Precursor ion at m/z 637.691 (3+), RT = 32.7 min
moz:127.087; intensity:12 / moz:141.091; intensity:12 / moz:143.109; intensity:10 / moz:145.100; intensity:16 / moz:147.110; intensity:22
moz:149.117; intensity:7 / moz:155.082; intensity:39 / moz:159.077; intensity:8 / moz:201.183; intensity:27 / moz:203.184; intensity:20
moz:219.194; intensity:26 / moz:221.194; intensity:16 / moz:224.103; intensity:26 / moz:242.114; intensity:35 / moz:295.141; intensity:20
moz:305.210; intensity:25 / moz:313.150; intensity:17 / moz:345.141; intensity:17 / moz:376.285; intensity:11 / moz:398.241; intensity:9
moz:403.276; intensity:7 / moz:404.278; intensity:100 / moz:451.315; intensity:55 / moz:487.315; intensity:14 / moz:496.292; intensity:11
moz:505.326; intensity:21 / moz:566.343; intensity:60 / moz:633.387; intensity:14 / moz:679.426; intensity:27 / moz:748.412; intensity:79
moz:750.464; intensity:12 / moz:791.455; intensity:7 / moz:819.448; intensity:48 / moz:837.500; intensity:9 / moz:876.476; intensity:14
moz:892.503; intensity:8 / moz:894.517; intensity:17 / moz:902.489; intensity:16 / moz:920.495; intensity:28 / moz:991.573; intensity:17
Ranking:
#1 [iTRAQ8plex]-VTQDATPGSALDK[iTRAQ8plex] - near certain
PTMs: an iTRAQ 8-plex tag on the N-terminus and an iTRAQ 8-plex tag on K13; Molecular formula: C68[13C]14H139N21[15N]2O28; Calculated mass: 1910.0570 Da; Cleavages seen: 12 of 12; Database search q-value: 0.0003; Source protein: Hydroxymethylglutaryl-CoA synthase (HMGCS1, A0A8C2R7E0); Position in protein: 388-400; Precursor neutral mass: 1910.051 Da; Residues whose order the peaks leave open: none
Peak annotations:
  127.087 int. PG-CO
  155.082 int. PG
  159.077 int. SA
  224.103 int. PGS-H2O
  242.114 int. PGS
  305.210 whole tag
  313.150 int. PGSA
  345.141 int. TQD
  376.285 a1
  404.278 b1
  451.315 y1
  487.315 b2-H2O
  496.292 y7++
  505.326 b2
  566.343 y2
  633.387 b3
  679.426 y3
  748.412 b4
  750.464 y4
  791.455 a5
  819.448 b5
  837.500 y5
  892.503 a6
  894.517 y6
  902.489 b6-H2O
  920.495 b6
  991.573 y7

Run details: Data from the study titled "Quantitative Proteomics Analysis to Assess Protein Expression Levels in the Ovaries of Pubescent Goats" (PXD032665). Species of origin: Capra hircus. Sample details: strain: Anhui white goat; material: ovary; itraq mix: prepubertal and pubertal ovaries. For digestion, trypsin was used. The peptides were measured on Q Exactive HF.